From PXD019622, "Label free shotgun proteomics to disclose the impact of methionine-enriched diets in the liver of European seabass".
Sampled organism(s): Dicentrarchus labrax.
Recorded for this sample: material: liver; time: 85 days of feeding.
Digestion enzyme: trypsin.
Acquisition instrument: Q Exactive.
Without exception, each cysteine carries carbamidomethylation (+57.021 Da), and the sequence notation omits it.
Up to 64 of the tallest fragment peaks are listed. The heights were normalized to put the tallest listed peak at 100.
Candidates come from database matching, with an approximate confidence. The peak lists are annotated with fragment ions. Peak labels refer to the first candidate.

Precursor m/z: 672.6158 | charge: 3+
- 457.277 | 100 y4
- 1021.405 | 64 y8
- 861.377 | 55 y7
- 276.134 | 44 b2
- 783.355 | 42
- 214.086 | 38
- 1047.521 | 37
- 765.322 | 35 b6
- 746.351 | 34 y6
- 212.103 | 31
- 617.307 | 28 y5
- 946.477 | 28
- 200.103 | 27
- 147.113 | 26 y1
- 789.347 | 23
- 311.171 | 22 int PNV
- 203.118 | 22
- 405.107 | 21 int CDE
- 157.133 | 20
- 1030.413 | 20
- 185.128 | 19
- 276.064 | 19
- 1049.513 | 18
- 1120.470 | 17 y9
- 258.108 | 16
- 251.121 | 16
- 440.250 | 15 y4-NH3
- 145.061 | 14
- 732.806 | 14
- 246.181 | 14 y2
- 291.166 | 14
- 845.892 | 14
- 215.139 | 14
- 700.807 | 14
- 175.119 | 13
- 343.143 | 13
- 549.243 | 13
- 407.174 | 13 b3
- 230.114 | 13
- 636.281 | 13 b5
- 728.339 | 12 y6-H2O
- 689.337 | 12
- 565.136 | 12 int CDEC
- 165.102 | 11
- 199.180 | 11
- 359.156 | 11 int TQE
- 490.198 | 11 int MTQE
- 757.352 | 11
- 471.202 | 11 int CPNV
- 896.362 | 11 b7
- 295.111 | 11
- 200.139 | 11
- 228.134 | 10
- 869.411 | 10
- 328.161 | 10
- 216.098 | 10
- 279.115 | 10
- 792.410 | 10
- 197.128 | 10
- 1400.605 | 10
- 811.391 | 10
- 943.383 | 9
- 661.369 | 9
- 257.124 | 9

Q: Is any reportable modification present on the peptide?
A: No, none to report.

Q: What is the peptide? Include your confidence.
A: FQMTQEMVCDECPNVK
Est. probability: 99%

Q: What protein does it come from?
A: DnaJ homolog subfamily B member 11 (dnajb11, A0A8C4IZ11), residues 187 to 202.

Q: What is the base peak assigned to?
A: The ion observed at m/z 457.277 is y4. It represents the last 4 residues (PNVK), charge 1+.

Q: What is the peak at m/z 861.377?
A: m/z 861.377 is labelled y7, which refers to the last 7 residues (DECPNVK), charge 1+.